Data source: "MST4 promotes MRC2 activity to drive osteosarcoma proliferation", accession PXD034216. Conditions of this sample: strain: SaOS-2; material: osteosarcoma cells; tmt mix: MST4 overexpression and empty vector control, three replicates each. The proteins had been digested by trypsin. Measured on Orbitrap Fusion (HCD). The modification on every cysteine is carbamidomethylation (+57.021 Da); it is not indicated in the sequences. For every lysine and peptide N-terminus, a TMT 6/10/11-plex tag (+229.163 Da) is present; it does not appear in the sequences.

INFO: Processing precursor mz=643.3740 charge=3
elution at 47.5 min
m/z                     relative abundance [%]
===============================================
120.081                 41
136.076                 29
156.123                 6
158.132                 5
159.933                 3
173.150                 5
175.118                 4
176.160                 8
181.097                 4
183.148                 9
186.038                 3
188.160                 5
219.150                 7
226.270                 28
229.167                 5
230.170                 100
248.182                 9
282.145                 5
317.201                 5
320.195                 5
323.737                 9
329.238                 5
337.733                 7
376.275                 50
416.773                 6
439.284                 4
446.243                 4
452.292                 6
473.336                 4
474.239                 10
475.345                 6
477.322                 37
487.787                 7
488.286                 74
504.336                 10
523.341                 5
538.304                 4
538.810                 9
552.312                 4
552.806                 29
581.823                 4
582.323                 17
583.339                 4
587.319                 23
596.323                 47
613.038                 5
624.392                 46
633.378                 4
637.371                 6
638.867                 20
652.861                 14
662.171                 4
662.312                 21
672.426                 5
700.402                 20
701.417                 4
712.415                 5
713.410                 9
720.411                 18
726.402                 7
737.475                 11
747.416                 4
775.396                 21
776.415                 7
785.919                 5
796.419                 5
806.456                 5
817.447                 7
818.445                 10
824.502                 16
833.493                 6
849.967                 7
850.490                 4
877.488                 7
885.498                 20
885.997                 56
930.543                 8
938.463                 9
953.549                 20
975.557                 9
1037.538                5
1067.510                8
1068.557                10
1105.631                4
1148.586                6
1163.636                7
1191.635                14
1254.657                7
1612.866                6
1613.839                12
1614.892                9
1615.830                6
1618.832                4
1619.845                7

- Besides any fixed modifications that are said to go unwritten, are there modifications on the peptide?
  No, none.

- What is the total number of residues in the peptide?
  The peptide has 10 residues.

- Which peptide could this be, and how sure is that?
  SKWDESIFTK
Conf.: 99%

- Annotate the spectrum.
  120.081 -> imm. F | 230.170 -> intact tag | 317.201 -> b1 | 337.733 -> b2^2+ | 376.275 -> y1 | 477.322 -> y2 | 488.286 -> b4^2+ | 552.806 -> b5^2+ | 587.319 -> b6-H2O^2+ | 596.323 -> b6^2+ | 624.392 -> y3 | 637.371 -> prec-H2O^3+ | 652.861 -> b7^2+ | 726.402 -> b8^2+ | 737.475 -> y4 | 806.456 -> y9^2+ | 824.502 -> y5 | 953.549 -> y6 | 975.557 -> b4 | 1163.636 -> a6 | 1191.635 -> b6 | 1254.657 -> y8

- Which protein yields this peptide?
  Tetraspanin-14 (TSPAN14, Q8NG11), residues 210 to 219.